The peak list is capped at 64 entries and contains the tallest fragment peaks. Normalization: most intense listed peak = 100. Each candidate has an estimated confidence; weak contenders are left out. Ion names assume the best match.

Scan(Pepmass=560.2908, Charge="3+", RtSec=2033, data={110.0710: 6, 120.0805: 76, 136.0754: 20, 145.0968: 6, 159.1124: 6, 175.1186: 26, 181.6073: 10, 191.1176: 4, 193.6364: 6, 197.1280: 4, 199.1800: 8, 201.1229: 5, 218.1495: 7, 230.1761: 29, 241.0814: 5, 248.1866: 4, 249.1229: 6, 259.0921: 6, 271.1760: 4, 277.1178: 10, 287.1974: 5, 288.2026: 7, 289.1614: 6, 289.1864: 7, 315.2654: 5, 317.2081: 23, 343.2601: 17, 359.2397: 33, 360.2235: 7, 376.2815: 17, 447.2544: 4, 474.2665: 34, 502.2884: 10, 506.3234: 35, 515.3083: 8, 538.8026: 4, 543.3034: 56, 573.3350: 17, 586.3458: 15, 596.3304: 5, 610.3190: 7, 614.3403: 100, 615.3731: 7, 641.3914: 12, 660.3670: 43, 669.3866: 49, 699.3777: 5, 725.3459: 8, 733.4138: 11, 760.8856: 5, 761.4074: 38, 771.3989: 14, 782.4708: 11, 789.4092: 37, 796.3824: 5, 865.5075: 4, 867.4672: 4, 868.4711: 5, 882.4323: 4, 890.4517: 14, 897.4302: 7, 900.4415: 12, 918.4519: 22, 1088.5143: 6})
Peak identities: {"120.0805": "immonium F", "175.1186": "y1", "241.0814": "internal EE-H2O", "249.1229": "internal FE-CO", "259.0921": "internal EE", "271.1760": "y2-NH3", "277.1178": "internal FE", "288.2026": "y2", "359.2397": "y3", "474.2665": "y4", "573.3350": "y5", "614.3403": "b4", "660.3670": "y6", "761.4074": "b5", "771.3989": "y7-H2O", "789.4092": "y7", "890.4517": "b6", "900.4415": "y8-H2O", "918.4519": "y8", "1088.5143": "b8-H2O"}
Putative IDs: {"(tmt)-SPEAFEESVDAIR": 0.99}
PTMs: a TMT 6/10/11-plex tag on the N-terminus; Chemical formula: C70[13C]4H116N17[15N]O26; Calculated mass: 1677.8413 Da; Matched intensity: 51%; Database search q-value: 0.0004; Taxon: Escherichia coli; Residues whose order the peaks leave open: S1-A4

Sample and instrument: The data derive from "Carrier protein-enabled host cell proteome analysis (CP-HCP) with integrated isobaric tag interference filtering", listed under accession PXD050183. This sample is of Escherichia coli origin. Sample conditions: strain: DH5-alpha; material: cell lysate digest; medium: LB broth. The enzyme used for digestion was trypsin. Note that the data were acquired on Orbitrap Fusion with HCD fragmentation.